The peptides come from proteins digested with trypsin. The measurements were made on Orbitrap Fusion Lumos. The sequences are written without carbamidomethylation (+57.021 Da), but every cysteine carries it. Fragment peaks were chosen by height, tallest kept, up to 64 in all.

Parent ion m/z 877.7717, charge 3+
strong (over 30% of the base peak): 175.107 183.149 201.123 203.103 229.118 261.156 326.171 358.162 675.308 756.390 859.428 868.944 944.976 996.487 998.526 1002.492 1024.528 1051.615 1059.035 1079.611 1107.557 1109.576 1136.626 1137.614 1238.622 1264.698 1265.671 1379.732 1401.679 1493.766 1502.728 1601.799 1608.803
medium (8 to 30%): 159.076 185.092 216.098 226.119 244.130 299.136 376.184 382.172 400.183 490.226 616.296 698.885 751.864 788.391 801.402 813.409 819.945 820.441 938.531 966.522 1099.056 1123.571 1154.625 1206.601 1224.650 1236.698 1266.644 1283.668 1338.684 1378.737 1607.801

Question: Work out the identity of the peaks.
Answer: {"616.30": "y_5", "859.43": "y_7 +SR", "996.49": "y_8 +H", "1109.58": "y_9 +L", "1238.62": "y_10 +E", "1401.68": "y_11 +Y", "1502.73": "y_12 +T", "751.86": "y_12²⁺", "1601.80": "y_13 +V", "801.40": "y_13²⁺", "944.98": "y_16²⁺ +SSL", "1002.49": "y_17²⁺ +D", "1059.04": "y_18²⁺ +I", "1107.56": "y_19²⁺ +P", "203.10": "b_2 +TT", "244.13": "y_2-H2O", "1099.06": "y_19-NH3²⁺", "1206.60": "y_22-NH3²⁺", "185.09": "b_2-H2O", "299.14": "b_4-H2O", "400.18": "b_5-H2O", "175.11": "a_2", "216.10": "internal TGG", "326.17": "internal PID"}

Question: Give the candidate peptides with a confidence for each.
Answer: TTGGTPIDSSLVTYELHSRPEQDK, almost certain, 99%
Another precursor seems to contribute: DLEIERPLLGQNDNK/2 at m/z 877.46, with b_2 229.12, y_2 261.16, b_3 358.16, y_3 376.18, y_4 490.23, y_6 675.31, b_6 756.39, y_7 788.39, b_8 966.52, y_9 998.53, b_9 1079.61, y_10 1154.63, b_11 1264.70, y_11 1283.67, b_12 1378.74, b_13 1493.77, b_14 1607.80